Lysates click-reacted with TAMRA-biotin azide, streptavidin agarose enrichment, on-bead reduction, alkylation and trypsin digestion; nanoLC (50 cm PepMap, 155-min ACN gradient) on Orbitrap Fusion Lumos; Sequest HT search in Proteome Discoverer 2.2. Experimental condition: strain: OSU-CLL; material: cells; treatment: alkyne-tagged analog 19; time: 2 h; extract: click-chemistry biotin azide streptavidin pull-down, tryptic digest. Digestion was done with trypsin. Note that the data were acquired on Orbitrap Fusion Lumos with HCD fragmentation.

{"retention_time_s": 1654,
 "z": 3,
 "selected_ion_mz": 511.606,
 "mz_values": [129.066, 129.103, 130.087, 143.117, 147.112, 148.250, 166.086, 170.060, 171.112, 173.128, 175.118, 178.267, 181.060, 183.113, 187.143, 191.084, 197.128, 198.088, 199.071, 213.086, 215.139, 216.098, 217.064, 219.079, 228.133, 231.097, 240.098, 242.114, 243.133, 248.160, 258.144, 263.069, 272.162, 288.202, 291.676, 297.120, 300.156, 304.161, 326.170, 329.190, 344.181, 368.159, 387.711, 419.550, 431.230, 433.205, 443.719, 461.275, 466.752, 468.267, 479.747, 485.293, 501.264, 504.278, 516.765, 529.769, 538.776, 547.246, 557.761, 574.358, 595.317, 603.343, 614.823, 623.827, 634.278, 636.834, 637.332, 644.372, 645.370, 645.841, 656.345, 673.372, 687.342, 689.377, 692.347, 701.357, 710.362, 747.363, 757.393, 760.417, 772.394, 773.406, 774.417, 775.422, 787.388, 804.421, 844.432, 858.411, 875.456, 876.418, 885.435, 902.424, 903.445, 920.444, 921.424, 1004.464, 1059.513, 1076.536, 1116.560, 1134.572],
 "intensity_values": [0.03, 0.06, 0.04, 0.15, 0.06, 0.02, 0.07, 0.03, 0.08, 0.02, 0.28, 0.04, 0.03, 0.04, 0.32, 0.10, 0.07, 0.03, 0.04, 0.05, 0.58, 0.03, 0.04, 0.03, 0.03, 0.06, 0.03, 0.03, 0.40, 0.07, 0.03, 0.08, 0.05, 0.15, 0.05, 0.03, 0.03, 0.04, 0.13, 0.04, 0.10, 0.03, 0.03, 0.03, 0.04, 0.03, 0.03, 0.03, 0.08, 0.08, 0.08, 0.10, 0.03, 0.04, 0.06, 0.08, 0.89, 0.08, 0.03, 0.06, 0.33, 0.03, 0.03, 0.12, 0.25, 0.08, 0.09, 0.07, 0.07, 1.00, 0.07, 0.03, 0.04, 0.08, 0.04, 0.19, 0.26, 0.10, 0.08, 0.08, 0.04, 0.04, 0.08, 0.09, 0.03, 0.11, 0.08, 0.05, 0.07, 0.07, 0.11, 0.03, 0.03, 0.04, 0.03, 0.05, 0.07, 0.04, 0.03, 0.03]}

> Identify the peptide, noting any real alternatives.
LETLGSASTSTPGRR
Chance of being right: 99%
Competing matches: none close

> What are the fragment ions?
ion	m/z
int. LG-CO	143.117
int. LG	171.112
y1	175.118
int. GSA-H2O	198.088
int. ET-H2O	213.086
a2	215.139
int. GSA	216.098
int. ET	231.097
b2	243.133
int. LGS	258.144
int. TLG	272.162
b3-H2O	326.170
b3	344.181
y7++	387.711
y8++	431.230
y9++	466.752
y4-NH3	468.267
y4	485.293
y10-H2O++	501.264
y11-H2O++	529.769
y11++	538.776
y12++	595.317
y13-H2O++	636.834
y13-NH3++	637.332
y13++	645.841
y6-NH3	656.345
y6	673.372
y14-H2O++	701.357
y14++	710.362
y7-NH3	757.393
y7	774.417
y8-NH3	844.432
y11-NH3	1059.513
y11	1076.536